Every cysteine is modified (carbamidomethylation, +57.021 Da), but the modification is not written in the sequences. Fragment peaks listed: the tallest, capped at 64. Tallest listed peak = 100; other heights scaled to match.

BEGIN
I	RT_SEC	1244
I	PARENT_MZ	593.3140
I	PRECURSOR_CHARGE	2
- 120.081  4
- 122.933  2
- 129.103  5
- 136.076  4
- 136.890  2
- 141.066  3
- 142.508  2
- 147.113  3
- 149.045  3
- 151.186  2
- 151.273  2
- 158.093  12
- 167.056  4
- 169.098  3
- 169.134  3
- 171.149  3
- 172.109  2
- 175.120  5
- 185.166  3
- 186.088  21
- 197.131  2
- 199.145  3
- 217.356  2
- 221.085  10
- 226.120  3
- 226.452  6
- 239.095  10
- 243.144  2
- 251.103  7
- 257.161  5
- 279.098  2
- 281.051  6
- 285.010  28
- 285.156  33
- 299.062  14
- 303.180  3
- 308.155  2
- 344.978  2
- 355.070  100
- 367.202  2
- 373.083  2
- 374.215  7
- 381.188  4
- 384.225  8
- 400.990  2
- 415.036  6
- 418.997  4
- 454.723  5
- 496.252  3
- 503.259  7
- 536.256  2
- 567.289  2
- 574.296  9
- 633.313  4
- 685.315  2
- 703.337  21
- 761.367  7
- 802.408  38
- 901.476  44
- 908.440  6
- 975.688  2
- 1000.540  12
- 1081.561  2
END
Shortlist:
- NAVVVEAEAAGR (0.99)
Cleavages seen: 9 of 11 | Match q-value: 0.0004 | Termini: one end was not made by the enzyme | Stretches of unproven order: N1-A2, A10-G11
Peak identities:
175.12 → y1 +R
303.18 → y3 +AG
374.22 → y4 +A
503.26 → y5 +E
574.30 → y6 +A
703.34 → y7 +E
802.41 → y8 +V
901.48 → y9 +V
1000.54 → y10 +V
186.09 → b2 +NA
285.16 → b3 +V
384.23 → b4 +V
367.20 → b4-NH3
158.09 → a2
257.16 → a3
171.15 → int. VV-CO
199.15 → int. VV

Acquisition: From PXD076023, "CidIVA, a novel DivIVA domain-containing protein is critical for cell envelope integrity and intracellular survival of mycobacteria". The proteins underwent trypsin digestion. Measured on orbitrap (HCD).